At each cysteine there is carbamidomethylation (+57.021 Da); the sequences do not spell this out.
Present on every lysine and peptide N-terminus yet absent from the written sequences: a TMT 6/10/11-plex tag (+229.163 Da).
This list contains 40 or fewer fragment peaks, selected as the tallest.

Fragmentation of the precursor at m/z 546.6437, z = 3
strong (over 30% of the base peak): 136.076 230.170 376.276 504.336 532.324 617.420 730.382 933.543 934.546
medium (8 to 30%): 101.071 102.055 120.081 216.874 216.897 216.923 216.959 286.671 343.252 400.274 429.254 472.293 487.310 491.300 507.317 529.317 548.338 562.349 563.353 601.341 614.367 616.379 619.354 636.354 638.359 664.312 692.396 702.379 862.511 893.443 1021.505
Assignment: LEEEYQIQK (0.99)
Formula: C68[13C]8H122N14[15N]2O23; Error: +0.9 ppm; Intensity explained: 53%; Cleavages seen: 8 of 8; Species: Rattus norvegicus; Measured neutral mass: 1636.909 Da
Peak assignments:
101.07 → imm(Q)
102.06 → imm(E)
136.08 → imm(Y)
230.17 → intact tag
343.25 → b1
376.28 → y1
472.29 → b2
487.31 → y2-NH3
504.34 → y2
601.34 → b3
617.42 → y3
730.38 → b4
893.44 → b5
1021.51 → b6

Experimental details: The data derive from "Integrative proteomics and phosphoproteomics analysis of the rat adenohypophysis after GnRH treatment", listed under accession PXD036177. The sample was obtained from Rattus norvegicus. Experimental condition: material: adenohypophysis; multiplexed conditions: negative control and GnRH (gonadorelin) treated. Peptides were produced with trypsin as the protease. The spectra come from Q Exactive HF, and fragmentation was by HCD.